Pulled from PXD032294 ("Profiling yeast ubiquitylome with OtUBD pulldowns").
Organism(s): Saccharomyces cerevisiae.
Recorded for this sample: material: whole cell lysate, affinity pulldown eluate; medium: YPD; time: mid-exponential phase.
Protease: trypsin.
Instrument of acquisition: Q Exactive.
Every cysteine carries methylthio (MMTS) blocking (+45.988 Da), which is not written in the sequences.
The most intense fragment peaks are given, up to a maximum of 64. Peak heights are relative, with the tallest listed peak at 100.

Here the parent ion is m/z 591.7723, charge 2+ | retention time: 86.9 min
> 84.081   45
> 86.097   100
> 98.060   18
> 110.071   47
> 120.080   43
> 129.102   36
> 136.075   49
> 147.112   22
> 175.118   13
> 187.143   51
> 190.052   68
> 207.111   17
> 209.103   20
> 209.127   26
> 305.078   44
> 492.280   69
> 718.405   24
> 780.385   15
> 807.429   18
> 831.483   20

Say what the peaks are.
- y1 +K, 147.112
- y4 +PTF, 492.280
- b1 +(+42.01)-M(+15.99), 190.052
- b2 +D, 305.078
- y1-H2O, 129.102
- imm K-NH3, 84.081
- imm L/I, 86.097
- imm F, 120.080

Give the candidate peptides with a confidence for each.
(+42.01)-M(+15.99)DAISDPTFK
Estimated confidence: 99%
Next best: n/a

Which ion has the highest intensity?
The m/z 86.097 peak is imm L/I, meaning the immonium ion of leucine or isoleucine.

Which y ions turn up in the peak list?
y1 and y4.

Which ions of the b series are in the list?
b1 and b2.